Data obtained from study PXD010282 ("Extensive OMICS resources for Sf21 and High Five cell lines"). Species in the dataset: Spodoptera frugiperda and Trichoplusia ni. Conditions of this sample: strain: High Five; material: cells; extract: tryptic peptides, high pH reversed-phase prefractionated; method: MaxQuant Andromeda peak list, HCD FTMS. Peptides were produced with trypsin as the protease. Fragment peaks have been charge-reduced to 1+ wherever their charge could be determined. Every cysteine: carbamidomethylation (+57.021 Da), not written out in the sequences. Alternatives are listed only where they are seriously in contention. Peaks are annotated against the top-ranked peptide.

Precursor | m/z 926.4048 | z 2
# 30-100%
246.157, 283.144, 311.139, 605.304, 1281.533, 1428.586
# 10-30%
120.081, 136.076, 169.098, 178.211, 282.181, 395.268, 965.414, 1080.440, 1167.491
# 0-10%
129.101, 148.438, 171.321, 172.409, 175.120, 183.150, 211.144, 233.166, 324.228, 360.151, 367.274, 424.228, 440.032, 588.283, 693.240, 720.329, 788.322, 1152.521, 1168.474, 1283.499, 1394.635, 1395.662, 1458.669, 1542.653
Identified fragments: {"y1 +R": 175.120, "y2 +A": 246.157, "y5 +PFD": 605.304, "y6 +D": 720.329, "y8 +NM": 965.414, "y9 +D": 1080.440, "y10 +S": 1167.491, "y11 +N": 1281.533, "y12 +F": 1428.586, "b2 +FY": 311.139, "b3 +I": 424.228, "y5-NH3": 588.283, "a2": 283.144, "imm. F": 120.081, "imm. Y": 136.076}
Match: FYIFNSDNMDPFDAR (high)
Matched intensity: 77%
Cleavages seen: 10 of 14
Protein match: Neuronal acetylcholine receptor subunit alpha-5-like (LOC113499282, A0A7E5W4S5)
Residues: 289-303
Species: Trichoplusia ni
Precursor neutral mass: 1850.795 Da
Order taken from the database: F1-Y2, N8-M9, P11-D13